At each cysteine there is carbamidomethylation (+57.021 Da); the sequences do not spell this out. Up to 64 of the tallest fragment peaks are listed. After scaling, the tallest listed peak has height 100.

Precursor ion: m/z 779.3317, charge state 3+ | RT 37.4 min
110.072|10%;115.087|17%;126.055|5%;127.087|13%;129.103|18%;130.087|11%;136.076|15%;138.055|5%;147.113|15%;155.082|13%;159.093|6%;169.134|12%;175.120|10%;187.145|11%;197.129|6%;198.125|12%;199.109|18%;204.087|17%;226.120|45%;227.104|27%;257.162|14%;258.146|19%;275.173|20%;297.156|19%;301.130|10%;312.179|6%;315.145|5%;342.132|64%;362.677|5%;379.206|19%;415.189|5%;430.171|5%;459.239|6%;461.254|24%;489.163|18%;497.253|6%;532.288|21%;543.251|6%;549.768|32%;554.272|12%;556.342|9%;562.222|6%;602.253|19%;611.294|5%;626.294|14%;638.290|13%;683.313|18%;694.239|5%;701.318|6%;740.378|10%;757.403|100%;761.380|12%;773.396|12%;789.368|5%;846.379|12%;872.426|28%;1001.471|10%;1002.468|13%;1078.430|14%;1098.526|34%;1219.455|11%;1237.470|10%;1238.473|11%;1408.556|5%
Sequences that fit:
1) PVYHEYCECPEDPQAWQK (near certain, 99%)
Mods: only the fixed ones; Theoretical neutral mass: 2334.9674 Da; Share of listed intensity explained: 71%; Bonds covered: 13 of 17; Protein: Protein O-glucosyltransferase 3 (POGLUT3, Q7Z4H8); Residues: 135-152; Protein's organism: Homo sapiens; Neutral mass: 2334.973 Da
Annotation: 110.072 -> immonium H | 129.103 -> y1-H2O | 130.087 -> y1-NH3 | 136.076 -> immonium Y | 147.113 -> y1 | 159.093 -> immonium W | 169.134 -> a2 | 197.129 -> b2 | 198.125 -> internal-PQ-CO | 199.109 -> internal-PE-CO | 226.120 -> internal-PQ | 227.104 -> internal-PE | 257.162 -> y2-H2O | 258.146 -> y2-NH3 | 275.173 -> y2 | 297.156 -> internal-PQA | 301.130 -> internal-YH | 315.145 -> internal-WQ | 342.132 -> internal-PED | 379.206 -> y6++ | 430.171 -> internal-YHE | 461.254 -> y3 | 497.253 -> b4 | 532.288 -> y4 | 549.768 -> y9++ | 611.294 -> internal-PQAWQ | 626.294 -> b5 | 740.378 -> y6-NH3 | 757.403 -> y6 | 789.368 -> b6 | 872.426 -> y7 | 1001.471 -> y8 | 1002.468 -> y8 M+1 | 1078.430 -> b8 | 1098.526 -> y9 | 1238.473 -> b9

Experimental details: This sample is of Homo sapiens origin. Fragmented using HCD.